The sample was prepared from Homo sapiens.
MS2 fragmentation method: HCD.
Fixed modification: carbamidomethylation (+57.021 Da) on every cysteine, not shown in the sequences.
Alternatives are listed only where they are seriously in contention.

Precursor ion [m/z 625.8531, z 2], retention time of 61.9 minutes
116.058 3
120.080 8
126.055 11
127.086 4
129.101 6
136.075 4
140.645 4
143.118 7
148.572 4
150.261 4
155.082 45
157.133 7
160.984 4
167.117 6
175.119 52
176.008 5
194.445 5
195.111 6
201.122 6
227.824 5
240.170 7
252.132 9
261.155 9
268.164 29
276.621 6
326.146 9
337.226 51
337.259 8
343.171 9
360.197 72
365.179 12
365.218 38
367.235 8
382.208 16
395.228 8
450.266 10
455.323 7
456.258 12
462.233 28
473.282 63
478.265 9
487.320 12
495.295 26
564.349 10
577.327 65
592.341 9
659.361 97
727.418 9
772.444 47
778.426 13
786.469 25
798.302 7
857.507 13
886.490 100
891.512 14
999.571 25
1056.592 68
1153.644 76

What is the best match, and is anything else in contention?
PPGINLWLGQR
Posterior probability: 99%

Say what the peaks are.
886.490: y(7)
659.361: y(5)
1153.644: y(10)
360.197: y(3)
1056.592: y(9)
577.327: y(10) 2+
473.282: y(4)
175.119: y(1)
772.444: y(6)
155.082: int. PG
365.218: b(4)
268.164: int. PGI
462.233: b(5)-NH3
495.295: int. PGINL
999.571: y(8)
382.208: int. PGIN
891.512: b(8)
778.426: b(7)
456.258: y(4)-NH3
564.349: a(6)
592.341: b(6)
252.132: b(3)
343.171: y(3)-NH3
195.111: b(2)
167.117: a(2)
127.086: int. PG-CO

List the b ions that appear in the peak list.
b2, b3, b4, b6, b7 and b8.